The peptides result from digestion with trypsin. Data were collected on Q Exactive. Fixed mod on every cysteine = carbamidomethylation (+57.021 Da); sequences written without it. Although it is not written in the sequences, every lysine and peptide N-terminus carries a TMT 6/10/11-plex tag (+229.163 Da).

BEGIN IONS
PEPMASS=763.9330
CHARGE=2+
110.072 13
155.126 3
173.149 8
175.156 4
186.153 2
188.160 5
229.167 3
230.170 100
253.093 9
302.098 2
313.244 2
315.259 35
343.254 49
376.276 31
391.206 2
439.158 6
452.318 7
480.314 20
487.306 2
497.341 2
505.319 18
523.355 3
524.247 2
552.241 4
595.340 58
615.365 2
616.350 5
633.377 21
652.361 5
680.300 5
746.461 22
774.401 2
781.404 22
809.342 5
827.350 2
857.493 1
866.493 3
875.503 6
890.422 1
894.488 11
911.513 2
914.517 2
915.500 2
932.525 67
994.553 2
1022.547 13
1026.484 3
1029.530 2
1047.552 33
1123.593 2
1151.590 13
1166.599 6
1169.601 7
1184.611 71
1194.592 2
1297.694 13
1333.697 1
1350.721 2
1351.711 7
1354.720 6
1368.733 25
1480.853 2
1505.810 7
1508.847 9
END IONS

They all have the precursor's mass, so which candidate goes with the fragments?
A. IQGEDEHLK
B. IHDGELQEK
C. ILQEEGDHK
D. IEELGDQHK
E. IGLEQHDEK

The answer is IHDGELQEK, option B. Per candidate, the matched b and y ions number 4 for A, 17 for B, 4 for C, 4 for D and 6 for E.

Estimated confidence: high, 99%
Peak assignments: {"376.276": "y1", "505.319": "y2", "633.377": "y3", "746.461": "y4", "875.503": "y5", "932.525": "y6", "1047.552": "y7", "1184.611": "y8", "343.254": "b1", "480.314": "b2", "595.340": "b3", "652.361": "b4", "781.404": "b5", "391.206": "b5 2+", "894.488": "b6", "1022.547": "b7", "1151.590": "b8", "487.306": "y2-H2O", "615.365": "y3-H2O", "616.350": "y3-NH3", "857.493": "y5-H2O", "914.517": "y6-H2O", "915.500": "y6-NH3", "1166.599": "y8-H2O", "315.259": "a1", "452.318": "a2", "866.493": "a6", "994.553": "a7", "1123.593": "a8", "253.093": "internal-HD", "302.098": "internal-DGE", "439.158": "internal-HDGE", "110.072": "immonium H", "230.170": "whole tag"}